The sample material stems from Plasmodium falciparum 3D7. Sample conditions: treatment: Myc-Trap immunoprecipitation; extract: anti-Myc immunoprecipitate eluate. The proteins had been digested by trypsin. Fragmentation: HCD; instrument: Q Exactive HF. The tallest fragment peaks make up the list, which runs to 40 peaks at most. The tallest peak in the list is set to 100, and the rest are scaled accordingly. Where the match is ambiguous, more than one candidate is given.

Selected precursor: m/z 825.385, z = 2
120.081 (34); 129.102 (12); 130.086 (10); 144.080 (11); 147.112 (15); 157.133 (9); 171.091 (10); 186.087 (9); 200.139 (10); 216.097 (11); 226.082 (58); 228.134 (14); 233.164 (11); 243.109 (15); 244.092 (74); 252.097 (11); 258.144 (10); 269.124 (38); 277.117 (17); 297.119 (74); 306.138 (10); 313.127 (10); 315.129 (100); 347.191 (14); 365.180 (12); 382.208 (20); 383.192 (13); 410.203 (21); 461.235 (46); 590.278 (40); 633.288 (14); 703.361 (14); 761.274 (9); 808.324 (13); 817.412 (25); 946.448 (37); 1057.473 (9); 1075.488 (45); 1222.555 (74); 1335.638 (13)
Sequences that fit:
1. ENALFEENIENAEK | confident
Elemental formula: C70H108N18O28; Bond coverage: 10 of 13; Source protein: Conserved oligomeric Golgi complex subunit 3, putative (PF3D7_1335700, Q8IDX3); Residues: 829-842; Taxon: Plasmodium falciparum; Residues whose order the peaks leave open: E1-N2, E7-N8, A12-E13
Ion assignments: b3 at 315.129, b2 at 244.092, y10 at 1222.555, b3-H2O at 297.119, b2-H2O at 226.082, y4 at 461.235, y9 at 1075.488, y5 at 590.278, y8 at 946.448, immonium F at 120.081, b4-H2O at 410.203, int(FE) at 277.117, y1 at 147.112, y3 at 347.191, int(NI) at 228.134, y6 at 703.361, y11 at 1335.638, y1-H2O at 129.102, a2 at 216.097, int(NI-CO) at 200.139, y2-H2O at 258.144, y1-NH3 at 130.086, int(NA) at 186.087, y9-H2O at 1057.473